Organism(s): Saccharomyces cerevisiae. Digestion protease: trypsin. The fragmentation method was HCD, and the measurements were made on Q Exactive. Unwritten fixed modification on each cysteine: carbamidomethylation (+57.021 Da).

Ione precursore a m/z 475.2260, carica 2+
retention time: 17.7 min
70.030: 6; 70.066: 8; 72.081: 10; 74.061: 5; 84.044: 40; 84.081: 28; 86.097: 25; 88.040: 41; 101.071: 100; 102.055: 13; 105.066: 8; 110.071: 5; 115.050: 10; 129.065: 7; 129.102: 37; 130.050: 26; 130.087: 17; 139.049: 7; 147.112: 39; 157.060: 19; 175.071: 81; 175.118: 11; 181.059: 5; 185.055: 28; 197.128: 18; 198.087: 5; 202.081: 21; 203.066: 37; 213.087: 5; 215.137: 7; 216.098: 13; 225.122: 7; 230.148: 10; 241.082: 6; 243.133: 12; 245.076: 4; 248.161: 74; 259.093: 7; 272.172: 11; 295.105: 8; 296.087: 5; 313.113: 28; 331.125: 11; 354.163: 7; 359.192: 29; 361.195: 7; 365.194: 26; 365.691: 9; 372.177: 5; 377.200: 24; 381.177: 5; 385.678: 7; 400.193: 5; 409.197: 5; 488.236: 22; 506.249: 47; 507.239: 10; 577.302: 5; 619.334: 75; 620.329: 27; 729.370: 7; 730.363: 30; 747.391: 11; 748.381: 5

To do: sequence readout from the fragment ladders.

The precursor, m/z 475.2260 with charge state 2+, has neutral mass 948.437 Da.

The y series is read from the C-terminus and starts from water plus a proton (19.018):
y1 147.112: +128.094 = K
y2 248.161: +101.049 = T
y3 377.200: +129.039 = E
y4 506.249: +129.049 = E
y5 619.334: +113.085 = L/I
y6 747.391: +128.057 = Q
Mass difference, last y ion to MH+: 202.05 = tentatively D + S, order unknown

Reading the b ions from the N-terminus, with a proton (1.007) as the start:
b2 203.066: +202.059 = tentatively A + M, or D + S, order unknown
b3 331.125: +128.059 = Q

Sequence with mass gaps: [gap 202.059]QLEETK. L stands for leucine or isoleucine, which have the same mass.

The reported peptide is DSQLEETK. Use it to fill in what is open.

202.059 Da is DS, whose residues add up to 202.059.
Calculated mass 948.440 Da; observed 948.437 Da.

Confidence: high
Marked peaks:
| m/z | ion |
|---|---|
| 147.112 | y1 |
| 248.161 | y2 |
| 377.200 | y3 |
| 506.249 | y4 |
| 619.334 | y5 |
| 747.391 | y6 |
| 203.066 | b2 |
| 331.125 | b3 |
| 129.102 | y1-18 |
| 130.087 | y1-17 |
| 230.148 | y2-18 |
| 359.192 | y3-18 |
| 488.236 | y4-18 |
| 729.370 | y6-18 |
| 730.363 | y6-17 |
| 365.194 | y6-18^2 |
| 365.691 | y6-17^2 |
| 409.197 | y7-17^2 |
| 185.055 | b2-18 |
| 313.113 | b3-18 |
| 88.040 | a1 |
| 175.071 | a2 |
| 198.087 | SQ-18 internal |
| 215.137 | LE-28 internal |
| 216.098 | SQ internal |
| 225.122 | LE-18 internal |
| 241.082 | EE-18 internal |
| 243.133 | LE internal |
| 259.093 | EE internal |
| 372.177 | LEE internal |
| 74.061 | imm T |
| 84.044 | imm E-18 |
| 84.081 | imm K-17 |
| 86.097 | imm L/I |
| 101.071 | imm Q |
| 102.055 | imm E |